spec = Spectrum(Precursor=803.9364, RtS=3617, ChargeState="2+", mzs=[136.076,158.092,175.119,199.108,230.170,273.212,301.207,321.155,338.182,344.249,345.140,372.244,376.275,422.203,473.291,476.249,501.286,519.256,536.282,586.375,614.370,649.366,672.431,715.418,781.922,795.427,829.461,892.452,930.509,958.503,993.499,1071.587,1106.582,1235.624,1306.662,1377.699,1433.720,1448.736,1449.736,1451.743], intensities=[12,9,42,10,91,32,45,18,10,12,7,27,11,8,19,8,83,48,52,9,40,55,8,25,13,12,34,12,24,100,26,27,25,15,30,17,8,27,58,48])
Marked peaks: 175.119 [y1]; 338.182 [y2]; 536.282 [y4]; 649.366 [y5]; 892.452 [y7]; 993.499 [y8]; 1106.582 [y9]; 1235.624 [y10]; 1306.662 [y11]; 301.207 [b1]; 372.244 [b2]; 501.286 [b3]; 614.370 [b4]; 715.418 [b5]; 829.461 [b6]; 958.503 [b7]; 1071.587 [b8]; 158.092 [y1-NH3]; 321.155 [y2-NH3]; 422.203 [y3-NH3]; 519.256 [y4-NH3]; 273.212 [a1]; 344.249 [a2]; 473.291 [a3]; 586.375 [a4]; 930.509 [a7]; 795.427 [p-NH3++]; 199.108 [internal PT]; 345.140 [internal TNE]; 136.076 [Y immonium]; 230.170 [intact tag]
Top hit: [TMT6plex]-AAEITNEIPTYR (prob. 99%)
Mods: a TMT 6/10/11-plex tag on the N-terminus; Theoretical neutral mass: 1605.8565 Da; Matched intensity: 83%; Bonds covered: 10 of 11; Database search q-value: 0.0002; Neutral mass: 1605.858 Da

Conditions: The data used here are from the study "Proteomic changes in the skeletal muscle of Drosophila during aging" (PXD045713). Source organism: Drosophila melanogaster. Sample conditions: run type: fraction series; strain: w1118; material: thorax (skeletal muscle), male; mixed conditions: age 1 week and 8 weeks; fraction: 9. The proteins were cleaved with trypsin. Mass spectrometer: Orbitrap Fusion. Fragmentation method: HCD.